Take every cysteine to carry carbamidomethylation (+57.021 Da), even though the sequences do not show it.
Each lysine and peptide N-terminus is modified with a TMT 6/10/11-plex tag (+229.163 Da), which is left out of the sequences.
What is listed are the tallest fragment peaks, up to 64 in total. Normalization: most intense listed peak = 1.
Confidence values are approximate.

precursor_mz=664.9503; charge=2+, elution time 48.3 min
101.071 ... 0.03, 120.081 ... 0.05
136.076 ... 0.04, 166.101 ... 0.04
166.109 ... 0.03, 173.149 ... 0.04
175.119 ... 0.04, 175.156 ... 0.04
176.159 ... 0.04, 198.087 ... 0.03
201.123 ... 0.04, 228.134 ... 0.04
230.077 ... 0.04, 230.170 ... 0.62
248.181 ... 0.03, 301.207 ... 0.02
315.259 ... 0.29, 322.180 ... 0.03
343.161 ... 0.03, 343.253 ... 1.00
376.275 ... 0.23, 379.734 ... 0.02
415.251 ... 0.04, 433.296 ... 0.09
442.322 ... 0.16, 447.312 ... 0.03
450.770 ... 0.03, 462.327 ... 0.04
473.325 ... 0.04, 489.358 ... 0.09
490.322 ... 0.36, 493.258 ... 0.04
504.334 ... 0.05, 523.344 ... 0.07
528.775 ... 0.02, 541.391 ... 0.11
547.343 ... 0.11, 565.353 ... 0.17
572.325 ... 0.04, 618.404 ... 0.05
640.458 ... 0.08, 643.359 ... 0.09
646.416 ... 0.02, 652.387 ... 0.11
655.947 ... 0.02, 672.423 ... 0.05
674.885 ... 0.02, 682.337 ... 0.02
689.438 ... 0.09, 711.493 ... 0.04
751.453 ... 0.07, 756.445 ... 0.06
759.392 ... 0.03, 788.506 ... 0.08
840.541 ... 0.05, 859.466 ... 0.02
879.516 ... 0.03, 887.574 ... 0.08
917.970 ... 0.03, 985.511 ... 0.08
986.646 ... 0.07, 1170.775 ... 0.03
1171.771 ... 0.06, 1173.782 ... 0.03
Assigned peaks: intact tag at 230.170 | a1 at 315.259 | b1 at 343.253 | y1 at 376.275 | b2 at 442.322 | y2 at 489.358 | b3 at 541.391 | y3 at 618.404 | b4 at 640.458 | p-H2O++ at 655.947 | y4 at 689.438 | b5 at 711.493 | y5 at 788.506 | b6 at 840.541 | y6 at 887.574 | y7 at 986.646
Best hit: LVVVAELK
Estimated probability: 99%
Mods: only the fixed ones | Molecular formula: C57[13C]8H115N11[15N]2O15 | Precursor error: +1.2 ppm | Matched intensity: 55% | Bonds covered: 7 of 7 | Order not fixed by the main ion series: none

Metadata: Material from Oceanidesulfovibrio marinus was analysed. Sample conditions: run type: fraction series; strain: CS1; material: cells. The peptides come from proteins digested with trypsin. Spectra were recorded on Q Exactive Plus using HCD fragmentation.